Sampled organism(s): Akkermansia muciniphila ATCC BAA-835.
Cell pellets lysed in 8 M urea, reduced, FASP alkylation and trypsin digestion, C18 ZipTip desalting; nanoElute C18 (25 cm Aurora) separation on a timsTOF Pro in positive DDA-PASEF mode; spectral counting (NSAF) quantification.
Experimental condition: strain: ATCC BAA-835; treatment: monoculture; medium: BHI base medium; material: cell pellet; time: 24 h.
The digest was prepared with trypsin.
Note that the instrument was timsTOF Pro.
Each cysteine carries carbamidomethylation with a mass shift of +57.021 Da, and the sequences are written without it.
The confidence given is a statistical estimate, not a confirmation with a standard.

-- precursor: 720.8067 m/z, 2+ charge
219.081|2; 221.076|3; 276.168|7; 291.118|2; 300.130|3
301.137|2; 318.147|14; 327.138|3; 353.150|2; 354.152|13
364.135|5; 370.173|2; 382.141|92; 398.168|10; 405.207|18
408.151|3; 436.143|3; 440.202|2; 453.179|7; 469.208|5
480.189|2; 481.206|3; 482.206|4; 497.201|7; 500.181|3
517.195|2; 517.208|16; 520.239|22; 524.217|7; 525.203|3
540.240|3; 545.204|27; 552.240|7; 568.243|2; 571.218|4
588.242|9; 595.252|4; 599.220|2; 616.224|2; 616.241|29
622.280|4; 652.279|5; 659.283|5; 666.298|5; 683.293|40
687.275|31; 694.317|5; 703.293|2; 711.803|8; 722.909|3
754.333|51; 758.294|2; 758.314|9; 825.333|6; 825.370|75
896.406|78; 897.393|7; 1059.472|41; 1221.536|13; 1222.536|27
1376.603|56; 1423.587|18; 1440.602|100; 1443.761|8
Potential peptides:
  M(+15.99)AYYAAAYDETR - 0.99
Modifications: oxidation on M1 | Elemental formula: C63H89N15O22S | Monoisotopic mass: 1439.6027 Da | Matched intensity: 76% | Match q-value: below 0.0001 | Protein: Type II and III secretion system protein (Amuc_1098, B2UR39) | Position in protein: 232-243 | Measured neutral mass: 1439.599 Da
Interpreted peaks: 276.168 y2 +TR, 405.207 y3 +E, 520.239 y4 +D, 683.293 y5 +Y, 754.333 y6 +A, 825.370 y7 +A, 896.406 y8 +A, 1059.472 y9 +Y, 1222.536 y10 +Y, 219.081 b2 +M(+15.99)A, 382.141 b3 +Y, 545.204 b4 +Y, 616.241 b5 +A, 687.275 b6 +A, 758.314 b7 +A, 364.135 b3-H2O, 481.206 b4-CH4SO, 552.240 b5-CH4SO, 694.317 b7-CH4SO, 517.208 a4, 588.242 a5, 659.283 a6, 711.803 precursor-H2O++, 1440.602 precursor, 398.168 internal AYY, 469.208 internal AYYA